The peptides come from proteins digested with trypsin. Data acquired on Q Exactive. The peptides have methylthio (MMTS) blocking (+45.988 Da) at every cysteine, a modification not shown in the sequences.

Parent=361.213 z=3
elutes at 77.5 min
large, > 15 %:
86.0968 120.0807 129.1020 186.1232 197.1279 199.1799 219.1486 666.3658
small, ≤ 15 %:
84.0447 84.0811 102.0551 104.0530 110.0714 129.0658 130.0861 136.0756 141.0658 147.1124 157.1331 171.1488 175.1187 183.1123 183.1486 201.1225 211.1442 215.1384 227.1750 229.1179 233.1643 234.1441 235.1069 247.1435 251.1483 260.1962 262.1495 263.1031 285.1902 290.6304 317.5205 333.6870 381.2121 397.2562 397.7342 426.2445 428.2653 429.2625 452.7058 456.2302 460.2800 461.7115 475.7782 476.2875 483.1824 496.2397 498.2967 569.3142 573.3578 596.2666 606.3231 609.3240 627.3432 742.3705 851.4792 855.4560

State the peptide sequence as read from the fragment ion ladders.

The neutral mass of the precursor (m/z 361.213, 3+) is 1080.617 Da.

From the C-terminus, the y series, with water plus one proton (19.018) as its origin:
y1 147.1124: +128.0946 = K
y2 260.1962: +113.0838 = L/I
y3 397.2562: +137.0600 = H
y4 498.2967: +101.0405 = T
y5 627.3432: +129.0465 = E
y6 742.3705: +115.0273 = D
y7 855.4560: +113.0855 = L/I
Last y ion to MH+: 226.17 = maybe L/I + L/I

Putting the steps together: {226.17}LDETHLK. This is not a full sequence. L stands for leucine or isoleucine, which have the same mass.

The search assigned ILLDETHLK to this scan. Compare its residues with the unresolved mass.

226.17 Da is IL, whose residues add up to 226.168.
Its calculated mass is 1080.618 Da, and the precursor gives 1080.617.

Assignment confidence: 99%
Identified fragments: imm. L/I 86.0968, y1-H2O 129.1020, a2 199.1799, imm. K-NH3 84.0811, y6 742.3705, imm. E-H2O 84.0447, imm. H 110.0714, y1 147.1124, y1-NH3 130.0861, y5 627.3432, internal-DETH 483.1824, b2 227.1750, y4 498.2967, imm. E 102.0551, y7 855.4560, y2 260.1962, y3 397.2562
Another precursor seems to contribute: ELFVVGKPIGHSR/4 at m/z 360.46, with y1 175.1187, y2 262.1495, y4 456.2302, y5 569.3142, y6 666.3658, y8 851.4792